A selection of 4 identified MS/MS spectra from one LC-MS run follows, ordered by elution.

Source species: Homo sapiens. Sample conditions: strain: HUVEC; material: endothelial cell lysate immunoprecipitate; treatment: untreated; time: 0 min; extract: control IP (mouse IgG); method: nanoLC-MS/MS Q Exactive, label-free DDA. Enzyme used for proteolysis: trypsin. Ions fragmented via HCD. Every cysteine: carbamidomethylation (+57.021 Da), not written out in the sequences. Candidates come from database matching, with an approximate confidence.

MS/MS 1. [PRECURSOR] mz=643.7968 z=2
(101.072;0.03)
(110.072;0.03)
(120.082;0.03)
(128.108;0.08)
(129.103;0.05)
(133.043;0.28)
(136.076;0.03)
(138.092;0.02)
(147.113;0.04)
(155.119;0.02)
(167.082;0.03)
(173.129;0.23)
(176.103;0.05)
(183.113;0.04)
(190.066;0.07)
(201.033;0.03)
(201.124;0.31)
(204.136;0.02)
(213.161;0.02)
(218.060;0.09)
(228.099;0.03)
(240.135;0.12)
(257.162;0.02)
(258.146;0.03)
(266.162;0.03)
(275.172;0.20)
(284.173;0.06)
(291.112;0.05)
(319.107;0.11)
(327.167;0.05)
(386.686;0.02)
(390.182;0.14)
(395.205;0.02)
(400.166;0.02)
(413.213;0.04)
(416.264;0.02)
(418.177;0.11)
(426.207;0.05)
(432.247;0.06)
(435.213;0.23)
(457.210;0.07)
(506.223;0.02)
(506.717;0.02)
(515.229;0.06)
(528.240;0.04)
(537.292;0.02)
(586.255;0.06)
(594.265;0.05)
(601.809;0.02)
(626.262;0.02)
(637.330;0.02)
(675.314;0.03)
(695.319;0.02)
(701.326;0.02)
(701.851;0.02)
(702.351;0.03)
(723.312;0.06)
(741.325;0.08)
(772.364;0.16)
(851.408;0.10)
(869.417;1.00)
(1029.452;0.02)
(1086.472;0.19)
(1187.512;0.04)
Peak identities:
ion	m/z
y1	147.113
y2	284.173
y3	413.213
y4	528.240
y5	675.314
y6	772.364
y6^2	386.686
y7	869.417
y7^2	435.213
y8	1029.452
y9	1086.472
y10	1187.512
y10^2	594.265
b2	201.124
b3	258.146
b4	418.177
b5	515.229
y1-H2O	129.103
y2-H2O	266.162
y3-H2O	395.205
y7-H2O	851.408
y7-H2O^2	426.207
y8-H2O^2	506.223
y8-NH3^2	506.717
b2-H2O	183.113
b3-H2O	240.135
b4-H2O	400.166
a2	173.129
a4	390.182
internal GC-CO	190.066
internal GC	218.060
internal TGC	319.107
internal PPFD	457.210
internal PPFDE	586.255
internal PFDEH	626.262
internal PPFDEH	723.312
imm(H)	110.072
imm(F)	120.082
imm(C(cam))	133.043
Peptide call: VTGCPPFDEHK, probability 0.99
Elemental formula: C56H83N15O18S

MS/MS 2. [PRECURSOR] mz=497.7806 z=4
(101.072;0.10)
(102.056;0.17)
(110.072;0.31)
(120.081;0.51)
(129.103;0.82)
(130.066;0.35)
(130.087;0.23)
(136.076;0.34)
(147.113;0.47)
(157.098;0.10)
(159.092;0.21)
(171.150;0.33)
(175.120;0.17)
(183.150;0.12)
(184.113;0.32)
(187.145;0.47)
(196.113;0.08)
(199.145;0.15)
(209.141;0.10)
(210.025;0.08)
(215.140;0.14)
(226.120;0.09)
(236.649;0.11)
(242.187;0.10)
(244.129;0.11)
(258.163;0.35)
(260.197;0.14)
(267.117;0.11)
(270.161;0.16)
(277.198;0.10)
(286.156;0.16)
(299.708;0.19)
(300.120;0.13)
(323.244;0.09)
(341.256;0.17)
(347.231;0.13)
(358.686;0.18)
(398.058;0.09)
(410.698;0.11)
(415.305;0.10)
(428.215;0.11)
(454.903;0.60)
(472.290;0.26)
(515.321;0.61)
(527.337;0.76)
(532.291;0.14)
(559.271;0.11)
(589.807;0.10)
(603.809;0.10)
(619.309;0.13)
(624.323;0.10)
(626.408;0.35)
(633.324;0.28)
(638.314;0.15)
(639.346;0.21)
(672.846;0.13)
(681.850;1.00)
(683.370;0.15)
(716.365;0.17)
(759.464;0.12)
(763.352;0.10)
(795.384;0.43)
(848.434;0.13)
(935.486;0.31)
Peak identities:
ion	m/z
y1	147.113
y2	260.197
y3	347.231
y5	515.321
y5^2	258.163
y9	935.486
y10^2	532.291
y11^2	589.807
y12^2	633.324
y13^2	681.850
y13^3	454.903
b2	242.187
b3	341.256
b4	527.337
b5	626.408
y1-H2O	129.103
y1-NH3	130.087
y12-H2O^2	624.323
y13-H2O^2	672.846
b3-H2O	323.244
internal DK	244.129
internal VW	286.156
internal PSD	300.120
internal PSDK	428.215
imm(E)	102.056
imm(F)	120.081
imm(W)	159.092
Peptide call: KLVWVPSDKSGFEPASLK, probability 0.99
Elemental formula: C93H146N22O26

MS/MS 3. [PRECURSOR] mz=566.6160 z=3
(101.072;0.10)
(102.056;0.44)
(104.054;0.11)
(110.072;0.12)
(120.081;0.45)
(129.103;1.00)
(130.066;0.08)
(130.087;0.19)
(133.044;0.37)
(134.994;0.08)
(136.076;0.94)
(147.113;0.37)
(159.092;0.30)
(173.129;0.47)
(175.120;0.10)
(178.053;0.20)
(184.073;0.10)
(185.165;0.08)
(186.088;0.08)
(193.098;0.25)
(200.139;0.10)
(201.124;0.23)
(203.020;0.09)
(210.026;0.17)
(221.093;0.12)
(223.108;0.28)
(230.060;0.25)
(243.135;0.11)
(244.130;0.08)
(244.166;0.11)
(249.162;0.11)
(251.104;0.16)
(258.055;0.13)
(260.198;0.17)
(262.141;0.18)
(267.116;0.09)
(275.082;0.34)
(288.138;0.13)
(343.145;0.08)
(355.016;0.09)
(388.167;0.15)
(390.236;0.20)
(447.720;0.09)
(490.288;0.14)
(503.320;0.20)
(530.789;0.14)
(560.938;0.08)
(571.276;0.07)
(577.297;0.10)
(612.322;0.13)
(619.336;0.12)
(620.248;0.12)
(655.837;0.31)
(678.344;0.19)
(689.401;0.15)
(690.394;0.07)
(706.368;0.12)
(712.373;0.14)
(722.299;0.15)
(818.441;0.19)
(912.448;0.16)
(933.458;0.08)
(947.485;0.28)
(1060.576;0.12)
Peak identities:
ion	m/z
y1	147.113
y2	262.141
y3	390.236
y4	503.320
y5	689.401
y6	818.441
y7	947.485
y8	1060.576
y8^2	530.789
y9^2	612.322
y10^2	655.837
y11^2	712.373
b2	275.082
b3	388.167
y1-H2O	129.103
y1-NH3	130.087
y2-H2O	244.130
b2-NH3	258.055
b5-H2O	620.248
a1	133.044
precursor-NH3^3	560.938
internal IS-CO	173.129
internal IS	201.124
internal SY-CO	223.108
internal LE	243.135
internal SY	251.104
imm(E)	102.056
imm(Y)	136.076
imm(W)	159.092
Peptide call: CNISYLEEWLKDK, probability 0.99
Elemental formula: C76H116N18O24S

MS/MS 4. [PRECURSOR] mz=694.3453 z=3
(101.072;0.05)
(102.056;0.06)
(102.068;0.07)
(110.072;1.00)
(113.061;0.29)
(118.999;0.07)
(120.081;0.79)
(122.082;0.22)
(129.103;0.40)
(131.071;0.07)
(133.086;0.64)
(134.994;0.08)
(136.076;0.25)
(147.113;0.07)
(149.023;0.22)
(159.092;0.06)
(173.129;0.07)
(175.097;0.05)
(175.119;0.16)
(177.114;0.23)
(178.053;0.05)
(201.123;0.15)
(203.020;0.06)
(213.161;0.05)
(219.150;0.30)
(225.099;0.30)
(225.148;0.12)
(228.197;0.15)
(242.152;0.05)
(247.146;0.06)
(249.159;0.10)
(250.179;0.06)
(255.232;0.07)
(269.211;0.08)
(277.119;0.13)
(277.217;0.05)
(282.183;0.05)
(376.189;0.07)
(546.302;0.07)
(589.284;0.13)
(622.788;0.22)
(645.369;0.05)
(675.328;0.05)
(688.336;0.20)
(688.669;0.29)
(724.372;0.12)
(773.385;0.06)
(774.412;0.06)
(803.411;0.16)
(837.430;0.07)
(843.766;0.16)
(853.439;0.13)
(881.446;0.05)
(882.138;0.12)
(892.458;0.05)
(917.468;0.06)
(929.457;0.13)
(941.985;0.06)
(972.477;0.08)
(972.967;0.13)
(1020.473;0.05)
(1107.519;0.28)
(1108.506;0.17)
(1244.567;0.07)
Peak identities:
ion	m/z
y1	175.119
y5	546.302
y6	645.369
y7	774.412
y9	1020.473
y10	1107.519
y11	1244.567
y11^2	622.788
y18^2	972.477
b2	225.099
b7	724.372
precursor-H2O^3	688.336
precursor-NH3^3	688.669
imm(E)	102.056
imm(H)	110.072
Peptide call: HSALSVELHSDMEVTVNGR, probability 0.99
Elemental formula: C86H141N27O31S